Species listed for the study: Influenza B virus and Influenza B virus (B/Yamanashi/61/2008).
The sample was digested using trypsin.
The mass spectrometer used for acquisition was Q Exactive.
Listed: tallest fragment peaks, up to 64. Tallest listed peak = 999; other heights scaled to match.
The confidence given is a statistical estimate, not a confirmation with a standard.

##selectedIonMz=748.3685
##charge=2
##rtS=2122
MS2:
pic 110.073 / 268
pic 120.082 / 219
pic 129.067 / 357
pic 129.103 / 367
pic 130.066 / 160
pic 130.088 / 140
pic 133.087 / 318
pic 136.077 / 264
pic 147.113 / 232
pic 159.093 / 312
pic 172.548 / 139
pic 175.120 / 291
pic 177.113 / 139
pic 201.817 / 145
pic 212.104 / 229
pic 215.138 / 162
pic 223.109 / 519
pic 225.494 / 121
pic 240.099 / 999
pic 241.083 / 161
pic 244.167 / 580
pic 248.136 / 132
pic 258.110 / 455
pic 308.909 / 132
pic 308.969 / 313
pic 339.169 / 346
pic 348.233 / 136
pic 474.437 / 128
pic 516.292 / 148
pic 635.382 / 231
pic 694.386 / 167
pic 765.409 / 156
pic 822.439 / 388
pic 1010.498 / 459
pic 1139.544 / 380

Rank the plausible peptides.
EQVEGMGASLM[+15.9949]SIK
ID confidence: near certain

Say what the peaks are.
internal-GA: 129.07
y(1)-H2O: 129.10
y(1)-NH3: 130.09
y(1): 147.11
b(2)-H2O: 240.10
b(2)-NH3: 241.08
b(2): 258.11
b(3)-H2O: 339.17
y(6): 694.39
y(7): 765.41
y(8): 822.44
y(10): 1010.50
y(11): 1139.54

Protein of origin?
Nucleoprotein (NP, A0A2Z5DV63, Influenza B), residues 425 to 438.

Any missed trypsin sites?
None were missed.